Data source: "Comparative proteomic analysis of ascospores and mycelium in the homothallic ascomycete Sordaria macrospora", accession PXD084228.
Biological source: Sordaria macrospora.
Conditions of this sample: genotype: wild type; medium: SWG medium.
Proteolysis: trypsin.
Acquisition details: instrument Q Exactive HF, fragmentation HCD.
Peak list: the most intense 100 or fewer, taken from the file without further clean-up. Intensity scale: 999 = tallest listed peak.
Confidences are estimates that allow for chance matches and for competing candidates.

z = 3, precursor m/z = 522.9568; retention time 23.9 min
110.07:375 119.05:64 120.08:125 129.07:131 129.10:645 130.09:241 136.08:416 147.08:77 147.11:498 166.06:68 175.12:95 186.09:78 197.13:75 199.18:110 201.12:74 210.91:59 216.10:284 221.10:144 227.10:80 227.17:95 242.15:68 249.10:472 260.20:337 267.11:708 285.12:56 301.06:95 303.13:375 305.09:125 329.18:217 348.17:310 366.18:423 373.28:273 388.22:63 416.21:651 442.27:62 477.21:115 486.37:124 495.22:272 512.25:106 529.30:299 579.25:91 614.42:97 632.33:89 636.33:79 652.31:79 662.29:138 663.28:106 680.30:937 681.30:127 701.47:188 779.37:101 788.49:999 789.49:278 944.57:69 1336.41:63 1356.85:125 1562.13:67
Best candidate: EHVEQGVSSQIIIK (prob. 0.99)
PTMs: none; Molecular formula: C68H115N19O23; Error: +4.6 ppm; Backbone bonds with an ion: 11 of 13; Source protein: T-complex protein 1 subunit eta (SMACR_06061, A0A8S8ZLD2); Location: 114-127; Observed mass: 1565.849 Da; Residues the ladder does not order: E1-H2
Identified fragments: 147.11 y1, 260.20 y2, 373.28 y3, 486.37 y4, 614.42 y5, 788.49 y7, 944.57 y9, 267.11 b2, 366.18 b3, 495.22 b4, 680.30 b6, 779.37 b7, 129.10 y1-H2O, 130.09 y1-NH3, 249.10 b2-H2O, 348.17 b3-H2O, 662.29 b6-H2O, 663.28 b6-NH3, 652.31 a6, 186.09 internal QG, 199.18 internal II-CO, 216.10 internal SQ, 227.17 internal II, 242.15 internal QI, 285.12 internal SSQ-H2O, 303.13 internal SSQ, 329.18 internal SQI, 416.21 internal SSQI, 442.27 internal SQII, 110.07 imm(H), 681.30 b6 isotope, 789.49 y7 isotope